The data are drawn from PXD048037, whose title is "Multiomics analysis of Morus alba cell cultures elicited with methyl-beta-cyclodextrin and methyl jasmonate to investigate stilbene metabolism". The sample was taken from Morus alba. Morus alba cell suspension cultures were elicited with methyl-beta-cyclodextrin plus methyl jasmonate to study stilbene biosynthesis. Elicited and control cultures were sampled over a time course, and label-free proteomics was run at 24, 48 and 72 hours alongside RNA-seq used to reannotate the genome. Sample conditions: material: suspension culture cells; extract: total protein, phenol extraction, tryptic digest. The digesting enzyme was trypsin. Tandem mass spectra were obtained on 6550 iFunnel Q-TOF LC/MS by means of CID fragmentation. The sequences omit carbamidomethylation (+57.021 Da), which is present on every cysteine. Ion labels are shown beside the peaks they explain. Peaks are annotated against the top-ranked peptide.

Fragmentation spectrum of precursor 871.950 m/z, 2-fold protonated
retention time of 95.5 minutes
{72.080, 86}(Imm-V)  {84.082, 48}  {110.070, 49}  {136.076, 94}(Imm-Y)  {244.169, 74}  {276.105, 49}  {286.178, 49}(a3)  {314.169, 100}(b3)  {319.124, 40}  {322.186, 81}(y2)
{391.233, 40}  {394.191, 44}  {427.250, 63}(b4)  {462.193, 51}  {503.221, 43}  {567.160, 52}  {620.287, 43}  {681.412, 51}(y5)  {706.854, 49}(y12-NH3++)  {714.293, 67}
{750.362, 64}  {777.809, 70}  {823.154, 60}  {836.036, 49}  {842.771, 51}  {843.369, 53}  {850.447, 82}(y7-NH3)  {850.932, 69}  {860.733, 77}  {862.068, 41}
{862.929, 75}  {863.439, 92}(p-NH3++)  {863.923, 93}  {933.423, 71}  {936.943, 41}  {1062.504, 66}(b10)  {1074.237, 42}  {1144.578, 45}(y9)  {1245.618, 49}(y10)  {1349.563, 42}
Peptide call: EIALATYNGEVLFFR
Reliability: probable
Formula: C82H123N19O23; Calculated mass: 1741.9039 Da; Matched intensity: 38%; Backbone bonds with an ion: 6 of 14; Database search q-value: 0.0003; Protein: DEX1 C-terminal domain-containing protein (L484_023609, W9RPK0); Protein positions: 138-152; Precursor neutral mass: 1741.885 Da; Residues whose order the peaks leave open: E1-A3, Y7-E10, V11-F13, F14-R15